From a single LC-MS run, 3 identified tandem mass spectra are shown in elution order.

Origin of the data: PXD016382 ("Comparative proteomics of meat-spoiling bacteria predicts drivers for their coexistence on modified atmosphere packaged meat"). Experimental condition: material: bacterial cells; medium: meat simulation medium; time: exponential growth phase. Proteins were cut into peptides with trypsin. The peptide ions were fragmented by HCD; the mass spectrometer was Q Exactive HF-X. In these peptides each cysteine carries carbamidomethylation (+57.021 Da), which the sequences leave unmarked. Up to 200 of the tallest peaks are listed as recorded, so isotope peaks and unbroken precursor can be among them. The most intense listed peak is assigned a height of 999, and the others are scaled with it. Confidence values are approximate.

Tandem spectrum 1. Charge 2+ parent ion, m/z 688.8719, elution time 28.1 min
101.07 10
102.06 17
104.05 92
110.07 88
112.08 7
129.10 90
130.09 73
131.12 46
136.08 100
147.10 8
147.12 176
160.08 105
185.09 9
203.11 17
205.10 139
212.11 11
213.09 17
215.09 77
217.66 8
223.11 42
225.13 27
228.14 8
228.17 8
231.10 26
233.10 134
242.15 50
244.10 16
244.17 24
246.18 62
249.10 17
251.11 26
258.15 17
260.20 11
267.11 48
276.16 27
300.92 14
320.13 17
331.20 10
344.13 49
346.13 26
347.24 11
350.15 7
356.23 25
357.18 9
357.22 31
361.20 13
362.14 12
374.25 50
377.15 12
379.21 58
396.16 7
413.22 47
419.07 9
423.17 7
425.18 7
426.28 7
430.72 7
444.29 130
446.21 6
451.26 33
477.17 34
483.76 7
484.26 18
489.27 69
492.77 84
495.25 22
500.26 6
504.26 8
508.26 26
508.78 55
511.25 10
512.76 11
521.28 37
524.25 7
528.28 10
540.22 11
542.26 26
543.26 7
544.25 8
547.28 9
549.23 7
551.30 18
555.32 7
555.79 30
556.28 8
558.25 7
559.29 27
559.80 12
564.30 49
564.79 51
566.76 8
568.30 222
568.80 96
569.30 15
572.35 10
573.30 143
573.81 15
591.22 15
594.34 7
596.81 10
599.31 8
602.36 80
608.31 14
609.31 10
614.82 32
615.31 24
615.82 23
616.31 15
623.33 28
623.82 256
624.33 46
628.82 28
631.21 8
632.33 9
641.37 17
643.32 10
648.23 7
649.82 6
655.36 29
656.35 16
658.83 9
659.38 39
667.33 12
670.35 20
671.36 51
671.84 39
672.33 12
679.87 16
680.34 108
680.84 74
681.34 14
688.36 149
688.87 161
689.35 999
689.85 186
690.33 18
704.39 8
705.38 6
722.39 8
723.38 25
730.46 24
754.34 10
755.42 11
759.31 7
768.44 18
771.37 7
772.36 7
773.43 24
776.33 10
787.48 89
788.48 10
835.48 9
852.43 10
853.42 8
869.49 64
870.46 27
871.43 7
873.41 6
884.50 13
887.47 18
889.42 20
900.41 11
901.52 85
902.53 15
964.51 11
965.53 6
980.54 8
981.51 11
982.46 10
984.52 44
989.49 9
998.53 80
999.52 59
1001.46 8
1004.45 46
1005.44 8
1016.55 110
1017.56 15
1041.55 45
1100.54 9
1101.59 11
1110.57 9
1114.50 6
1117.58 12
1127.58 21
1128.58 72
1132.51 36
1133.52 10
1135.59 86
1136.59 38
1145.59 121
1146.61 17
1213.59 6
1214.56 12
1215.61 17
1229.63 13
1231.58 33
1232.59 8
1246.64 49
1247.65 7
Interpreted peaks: 101.07 [imm(Q)]; 102.06 [imm(E)]; 110.07 [imm(H)]; 129.10 [y1-H2O+]; 130.09 [y1-NH3+]; 147.12 [y1+]; 225.13 [b2-NH3+]; 242.15 [b2+]; 258.15 [y2-H2O+]; 276.16 [y2+]; 361.20 [b3-H2O+]; 379.21 [b3+]; 396.16 [int(EHE)]; 413.22 [y3+]; 508.26 [b4+]; 524.25 [y4-H2O+]; 542.26 [y4+]; 543.26 [y4+ 13C]; 551.30 [b9++]; 559.29 [y9-H2O++]; 559.80 [y9-H2O++ 13C]; 568.30 [y9++]; 568.80 [y9++ 13C]; 569.30 [y9++ 13C2]; 623.33 [y10-H2O++]; 632.33 [y10++]; 655.36 [y5+]; 679.87 [precursor-H2O++]; 688.87 [precursor++]; 704.39 [b6-H2O+]; 722.39 [b6+]; 768.44 [y6+]; 835.48 [b7+]; 869.49 [y7+]; 964.51 [b8+]; 981.51 [y8-NH3+]; 998.53 [y8+]; 999.52 [y8+ 13C]; 1101.59 [b9+]; 1117.58 [y9-H2O+]; 1135.59 [y9+]; 1136.59 [y9+ 13C]; 1213.59 [b10-NH3+]
Candidate sequences:
* LQHETILEHEK, firm, 99%
Formula: C60H97N17O20 | Matched intensity: 24% | Order taken from the database: none
Likely interfering peptide: YSSGPNNSQPSIK/2 at m/z 689.85, with 251.11 [b2+]; 260.20 [y2+]; 347.24 [y3+]; 444.29 [y4+]; 572.35 [y5+]; 659.38 [y6+]; 773.43 [y7+]; 887.47 [y8+]; 984.52 [y9+]; 1041.55 [y10+]; 1128.58 [y11+]; 1215.61 [y12+]

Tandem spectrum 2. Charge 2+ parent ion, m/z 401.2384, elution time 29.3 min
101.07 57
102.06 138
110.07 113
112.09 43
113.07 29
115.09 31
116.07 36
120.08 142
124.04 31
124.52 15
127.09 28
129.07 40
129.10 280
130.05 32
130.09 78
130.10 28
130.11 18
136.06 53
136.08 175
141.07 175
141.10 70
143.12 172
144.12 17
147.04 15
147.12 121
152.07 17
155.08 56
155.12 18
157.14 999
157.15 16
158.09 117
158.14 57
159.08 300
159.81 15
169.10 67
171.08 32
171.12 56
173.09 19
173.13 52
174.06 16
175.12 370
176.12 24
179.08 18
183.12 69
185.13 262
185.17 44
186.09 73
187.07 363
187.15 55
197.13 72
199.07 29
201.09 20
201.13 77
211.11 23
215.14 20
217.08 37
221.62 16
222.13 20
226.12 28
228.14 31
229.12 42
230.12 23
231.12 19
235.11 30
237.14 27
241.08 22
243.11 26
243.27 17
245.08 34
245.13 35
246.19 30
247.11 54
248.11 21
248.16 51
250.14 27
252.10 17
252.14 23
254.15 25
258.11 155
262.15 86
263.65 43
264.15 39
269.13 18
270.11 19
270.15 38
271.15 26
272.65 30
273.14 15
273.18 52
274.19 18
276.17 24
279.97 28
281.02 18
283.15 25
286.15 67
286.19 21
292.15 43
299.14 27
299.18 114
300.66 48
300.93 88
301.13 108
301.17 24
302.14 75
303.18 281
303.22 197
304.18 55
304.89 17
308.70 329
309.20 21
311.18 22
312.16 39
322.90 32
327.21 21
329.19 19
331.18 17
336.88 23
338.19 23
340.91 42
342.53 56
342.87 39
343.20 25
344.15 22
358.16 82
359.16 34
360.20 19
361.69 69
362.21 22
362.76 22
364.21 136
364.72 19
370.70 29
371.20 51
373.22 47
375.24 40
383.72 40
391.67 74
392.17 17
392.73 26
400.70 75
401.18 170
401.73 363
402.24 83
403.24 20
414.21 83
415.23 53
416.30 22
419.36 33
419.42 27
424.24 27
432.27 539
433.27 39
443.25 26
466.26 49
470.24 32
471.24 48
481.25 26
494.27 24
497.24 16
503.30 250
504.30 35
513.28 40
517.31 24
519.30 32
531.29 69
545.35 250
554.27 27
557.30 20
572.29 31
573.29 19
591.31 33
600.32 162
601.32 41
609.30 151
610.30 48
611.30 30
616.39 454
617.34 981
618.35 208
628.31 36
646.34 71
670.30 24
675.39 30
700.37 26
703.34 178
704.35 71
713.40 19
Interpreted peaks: 112.09 [imm(R-NH3)]; 157.14 [a2+]; 158.09 [y1-NH3+]; 158.14 [a2+ 13C]; 175.12 [y1+]; 176.12 [y1+ 13C]; 185.13 [b2+]; 243.11 [int(NAG)]; 245.13 [y2-NH3+]; 262.15 [y2+]; 299.18 [b3+]; 300.66 [y6-NH3++]; 301.17 [y6-NH3++ 13C]; 375.24 [y3+]; 392.73 [precursor-NH3++]; 432.27 [y4+]; 433.27 [y4+ 13C]; 503.30 [y5+]; 504.30 [y5+ 13C]; 600.32 [y6-NH3+]; 617.34 [y6+]; 618.35 [y6+ 13C]; 713.40 [y7-NH3+]
Candidate sequences:
* AINAGISR, good, 90%
Formula: C33H60N12O11 | Matched intensity: 31% | Order taken from the database: A1-I2

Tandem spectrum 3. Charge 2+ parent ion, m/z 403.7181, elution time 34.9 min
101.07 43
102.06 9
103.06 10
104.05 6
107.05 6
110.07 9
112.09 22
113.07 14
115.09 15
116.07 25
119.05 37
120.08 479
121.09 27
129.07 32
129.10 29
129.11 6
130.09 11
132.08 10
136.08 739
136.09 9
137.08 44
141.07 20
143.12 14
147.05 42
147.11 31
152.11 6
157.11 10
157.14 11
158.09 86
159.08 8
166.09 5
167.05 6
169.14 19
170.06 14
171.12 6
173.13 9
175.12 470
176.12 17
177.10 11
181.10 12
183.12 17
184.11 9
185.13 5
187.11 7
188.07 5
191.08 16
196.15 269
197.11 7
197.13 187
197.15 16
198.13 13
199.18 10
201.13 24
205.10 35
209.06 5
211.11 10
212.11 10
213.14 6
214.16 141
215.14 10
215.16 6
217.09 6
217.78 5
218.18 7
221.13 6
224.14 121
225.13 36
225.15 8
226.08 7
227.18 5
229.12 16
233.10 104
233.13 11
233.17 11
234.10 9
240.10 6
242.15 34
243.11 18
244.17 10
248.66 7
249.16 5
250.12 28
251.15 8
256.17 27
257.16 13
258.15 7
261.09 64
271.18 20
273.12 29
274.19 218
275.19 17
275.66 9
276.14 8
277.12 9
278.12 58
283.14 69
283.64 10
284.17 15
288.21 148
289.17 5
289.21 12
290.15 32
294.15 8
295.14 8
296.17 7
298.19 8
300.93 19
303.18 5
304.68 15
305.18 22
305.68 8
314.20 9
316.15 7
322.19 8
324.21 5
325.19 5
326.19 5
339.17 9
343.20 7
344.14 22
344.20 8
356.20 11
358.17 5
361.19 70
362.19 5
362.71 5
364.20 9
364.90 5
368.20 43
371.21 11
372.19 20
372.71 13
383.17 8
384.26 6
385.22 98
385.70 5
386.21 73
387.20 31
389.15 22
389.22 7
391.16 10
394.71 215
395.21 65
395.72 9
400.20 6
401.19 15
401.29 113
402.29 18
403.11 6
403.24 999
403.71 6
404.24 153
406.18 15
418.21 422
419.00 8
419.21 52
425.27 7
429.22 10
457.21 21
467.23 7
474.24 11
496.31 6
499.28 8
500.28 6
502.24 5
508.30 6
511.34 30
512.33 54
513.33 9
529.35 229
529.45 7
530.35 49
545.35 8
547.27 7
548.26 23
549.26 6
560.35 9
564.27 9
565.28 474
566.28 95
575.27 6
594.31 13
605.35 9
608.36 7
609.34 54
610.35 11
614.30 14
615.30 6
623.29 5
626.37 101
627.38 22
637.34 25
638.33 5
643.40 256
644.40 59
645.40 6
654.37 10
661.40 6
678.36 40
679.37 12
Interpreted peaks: 101.07 [a1+]; 112.09 [imm(R-NH3)]; 120.08 [imm(F)]; 121.09 [imm(F) 13C]; 129.07 [int(GA)]; 129.11 [imm(R)]; 157.11 [y1-H2O+]; 158.09 [y1-NH3+]; 175.12 [y1+]; 176.12 [y1+ 13C]; 177.10 [int(FG-CO)]; 205.10 [int(FG)]; 214.16 [a2+]; 215.16 [a2+ 13C]; 224.14 [b2-H2O+]; 225.13 [b2-NH3+]; 225.15 [b2-H2O+ 13C]; 242.15 [b2+]; 273.12 [y2-NH3+]; 276.14 [int(FGA)]; 283.14 [y5++]; 283.64 [y5++ 13C]; 290.15 [y2+]; 361.19 [y3+]; 362.19 [y3+ 13C]; 371.21 [b3-H2O+]; 372.19 [b3-NH3+]; 389.22 [b3+]; 391.16 [int(FGAD)]; 394.71 [precursor-H2O++]; 395.21 [precursor-H2O++ 13C]; 400.20 [y4-H2O+]; 401.19 [y4-NH3+]; 418.21 [y4+]; 419.21 [y4+ 13C]; 429.22 [b4-NH3+]; 499.28 [b5-H2O+]; 547.27 [y5-H2O+]; 548.26 [y5-NH3+]; 549.26 [y5-NH3+ 13C]; 565.28 [y5+]; 566.28 [y5+ 13C]; 614.30 [b6-H2O+]; 615.30 [b6-H2O+ 13C]; 678.36 [y6+]; 679.37 [y6+ 13C]
Candidate sequences:
* QLFGADR, firm, 99%
Formula: C35H55N11O11 | Matched intensity: 37% | Order taken from the database: none